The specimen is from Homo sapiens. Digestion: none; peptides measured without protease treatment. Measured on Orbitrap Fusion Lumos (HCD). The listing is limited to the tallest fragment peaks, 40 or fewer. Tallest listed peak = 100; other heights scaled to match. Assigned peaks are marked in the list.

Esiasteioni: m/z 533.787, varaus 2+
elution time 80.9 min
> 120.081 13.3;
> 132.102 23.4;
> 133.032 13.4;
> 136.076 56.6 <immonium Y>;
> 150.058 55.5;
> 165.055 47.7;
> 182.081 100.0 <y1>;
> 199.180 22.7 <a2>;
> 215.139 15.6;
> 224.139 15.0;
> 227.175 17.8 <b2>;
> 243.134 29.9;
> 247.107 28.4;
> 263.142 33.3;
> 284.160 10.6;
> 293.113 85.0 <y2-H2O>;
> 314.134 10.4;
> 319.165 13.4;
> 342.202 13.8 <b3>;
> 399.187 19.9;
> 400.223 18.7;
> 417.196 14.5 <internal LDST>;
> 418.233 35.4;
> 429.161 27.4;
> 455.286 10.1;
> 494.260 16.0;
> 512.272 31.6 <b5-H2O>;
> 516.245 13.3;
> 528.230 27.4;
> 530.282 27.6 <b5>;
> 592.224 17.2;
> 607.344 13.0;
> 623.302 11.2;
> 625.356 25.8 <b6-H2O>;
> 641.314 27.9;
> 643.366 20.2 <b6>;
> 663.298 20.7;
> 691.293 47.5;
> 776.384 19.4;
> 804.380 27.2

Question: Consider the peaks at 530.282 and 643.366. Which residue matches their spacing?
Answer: The spacing comes out at 113.084. That corresponds to leucine or isoleucine (L/I), residue mass 113.084.

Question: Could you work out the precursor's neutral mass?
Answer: 1065.559 Da, i.e. (m/z − 1.00728) × 2.

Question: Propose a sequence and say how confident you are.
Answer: LLDSTILEY, almost certain

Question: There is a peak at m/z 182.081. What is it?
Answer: The ion at m/z 182.081 is y1, corresponding to the last residue (Y), charge 1+.

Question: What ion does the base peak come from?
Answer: The ion y1 accounts for m/z 182.081: the last residue (Y), charge 1+.

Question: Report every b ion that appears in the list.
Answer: b2, b3, b5 and b6.

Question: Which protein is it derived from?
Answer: WD repeat-containing and planar cell polarity effector protein fritz homolog (WDPCP, O95876), residues 558 to 566.